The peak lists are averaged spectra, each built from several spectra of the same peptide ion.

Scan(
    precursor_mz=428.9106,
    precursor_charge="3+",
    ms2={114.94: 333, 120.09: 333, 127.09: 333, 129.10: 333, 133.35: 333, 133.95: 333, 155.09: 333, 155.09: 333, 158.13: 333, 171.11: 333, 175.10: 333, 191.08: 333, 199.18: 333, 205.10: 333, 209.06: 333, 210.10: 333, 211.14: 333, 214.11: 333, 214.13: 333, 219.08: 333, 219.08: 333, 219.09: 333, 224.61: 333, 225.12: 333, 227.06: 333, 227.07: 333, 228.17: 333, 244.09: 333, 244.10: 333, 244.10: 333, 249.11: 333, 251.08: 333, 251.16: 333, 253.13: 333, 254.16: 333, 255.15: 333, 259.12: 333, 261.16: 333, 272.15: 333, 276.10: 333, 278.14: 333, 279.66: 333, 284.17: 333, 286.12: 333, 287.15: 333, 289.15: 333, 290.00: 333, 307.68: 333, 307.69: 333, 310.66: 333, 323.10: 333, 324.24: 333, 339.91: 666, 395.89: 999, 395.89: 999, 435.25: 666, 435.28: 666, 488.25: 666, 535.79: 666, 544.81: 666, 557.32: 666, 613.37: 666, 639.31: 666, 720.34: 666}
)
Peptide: VPLILEHGHGGR (90%)
Modified residues: none
Formula: C57H93N19O15
Intensity explained: 17%
Peak assignments: 289.15 (y3); 310.66 (y6++); 488.25 (y9++); 544.81 (y10++); 395.89 (y11+++); 214.13 (y2-H2O); 205.10 (y4-NH3++); 535.79 (y10-H2O++)

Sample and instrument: Source organism: Zea mays. MS/MS fragmentation: CID.